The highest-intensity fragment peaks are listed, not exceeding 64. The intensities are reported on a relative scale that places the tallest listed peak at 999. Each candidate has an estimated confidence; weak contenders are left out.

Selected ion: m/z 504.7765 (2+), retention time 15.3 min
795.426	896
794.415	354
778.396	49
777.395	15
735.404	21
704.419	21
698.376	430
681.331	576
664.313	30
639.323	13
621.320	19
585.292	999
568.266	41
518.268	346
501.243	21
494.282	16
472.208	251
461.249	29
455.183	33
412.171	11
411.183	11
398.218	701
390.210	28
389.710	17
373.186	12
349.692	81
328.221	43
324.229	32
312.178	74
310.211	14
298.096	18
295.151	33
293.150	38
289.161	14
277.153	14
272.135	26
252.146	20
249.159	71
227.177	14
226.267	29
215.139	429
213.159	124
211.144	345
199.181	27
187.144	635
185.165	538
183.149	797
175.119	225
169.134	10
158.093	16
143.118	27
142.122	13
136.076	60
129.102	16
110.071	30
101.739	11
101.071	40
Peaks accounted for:
| m/z | ion |
|---|---|
| 175.119 | y1 |
| 289.161 | y2 |
| 390.210 | y3 |
| 461.249 | y4 |
| 518.268 | y5 |
| 681.331 | y6 |
| 794.415 | y7 |
| 215.139 | b2 |
| 328.221 | b3 |
| 158.093 | y1-17 |
| 272.135 | y2-17 |
| 373.186 | y3-17 |
| 501.243 | y5-17 |
| 777.395 | y7-17 |
| 310.211 | b3-18 |
| 187.144 | a2 |
| 136.076 | Imm-Y |
Top hit: TLIYGATNR
Reliability: firm, 99%
Other possibilities: none close
Modifications: none
Chemical formula: C44H73N13O14
Monoisotopic mass: 1007.5400 Da
Precursor mass error: -1.5 ppm
Share of listed intensity explained: 32%
Bonds covered: 7 of 8
Observed mass: 1007.538 Da
Order not fixed by the main ion series: T1-L2
Probably co-isolated: LVPIIC(cam)HR, charge 2, m/z 504.29; its peaks: b2 213.159, y2 312.178, y3 472.208, y4 585.292, y5 698.376, y6 795.426

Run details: Protein digestion was performed with trypsin. Analysis was carried out on Orbitrap Exploris 480.